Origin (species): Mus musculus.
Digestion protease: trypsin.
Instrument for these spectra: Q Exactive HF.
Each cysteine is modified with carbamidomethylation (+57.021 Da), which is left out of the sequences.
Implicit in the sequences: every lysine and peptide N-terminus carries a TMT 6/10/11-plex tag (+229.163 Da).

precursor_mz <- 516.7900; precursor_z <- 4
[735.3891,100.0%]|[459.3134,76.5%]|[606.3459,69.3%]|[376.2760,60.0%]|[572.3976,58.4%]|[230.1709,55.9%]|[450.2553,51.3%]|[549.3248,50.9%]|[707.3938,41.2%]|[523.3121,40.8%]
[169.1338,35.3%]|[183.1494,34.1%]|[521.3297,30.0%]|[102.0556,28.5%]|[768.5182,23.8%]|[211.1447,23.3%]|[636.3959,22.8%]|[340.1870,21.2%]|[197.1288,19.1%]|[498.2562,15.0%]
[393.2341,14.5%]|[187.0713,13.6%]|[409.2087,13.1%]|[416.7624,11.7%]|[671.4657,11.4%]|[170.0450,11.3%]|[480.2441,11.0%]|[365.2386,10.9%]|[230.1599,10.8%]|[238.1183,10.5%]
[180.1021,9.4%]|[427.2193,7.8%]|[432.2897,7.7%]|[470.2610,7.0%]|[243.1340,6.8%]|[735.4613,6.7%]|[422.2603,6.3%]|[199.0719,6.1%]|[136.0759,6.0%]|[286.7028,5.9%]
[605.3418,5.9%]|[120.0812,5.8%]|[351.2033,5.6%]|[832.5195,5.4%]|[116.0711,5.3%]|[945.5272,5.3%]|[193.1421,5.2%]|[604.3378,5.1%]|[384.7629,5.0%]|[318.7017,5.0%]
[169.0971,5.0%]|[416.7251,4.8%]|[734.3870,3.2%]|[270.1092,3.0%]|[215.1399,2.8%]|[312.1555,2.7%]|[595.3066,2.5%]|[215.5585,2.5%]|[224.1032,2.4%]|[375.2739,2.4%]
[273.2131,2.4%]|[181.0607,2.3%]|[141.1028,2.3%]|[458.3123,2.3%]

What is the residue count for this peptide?
15 residues.

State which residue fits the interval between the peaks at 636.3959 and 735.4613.
It works out to 99.0654, which fits valine (V) (residue mass 99.0684).

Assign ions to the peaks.
y1 376.2760, y2 523.3121, y3 636.3959, y3^2 318.7017, y4 735.4613, y5 832.5195, y5^2 416.7624, b1 393.2341, b2 450.2553, b3 549.3248, b4 606.3459, b5 735.3891, b7 945.5272, y2-64 459.3134, y3-64 572.3976, y3-64^2 286.7028, y4-64 671.4657, y5-64 768.5182, y5-64^2 384.7629, a1 365.2386, a2 422.2603, a3 521.3297, a5 707.3938, AP-28 internal 141.1028, AP internal 169.0971, PV-28 internal 169.1338, PL-28 internal 183.1494, GE internal 187.0713, PV internal 197.1288, PL internal 211.1447, LE-28 internal 215.1399, LE internal 243.1340, EPL internal 340.1870, PLES internal 427.2193, PLESA internal 498.2562, PLESAP internal 595.3066, imm. E 102.0556, imm. Y 136.0759, tag ion 230.1709

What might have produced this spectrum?
YGVGEPLESAPVLM(ox)K
Estimated confidence: 0.90
Could also be: none in contention

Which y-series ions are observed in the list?
y1, y2, y3, y4 and y5.

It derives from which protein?
Titin (Ttn, A2ASS6), residues 25588 to 25602.

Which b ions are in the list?
b1, b2, b3, b4, b5 and b7.

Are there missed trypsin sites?
Missed cleavages: none.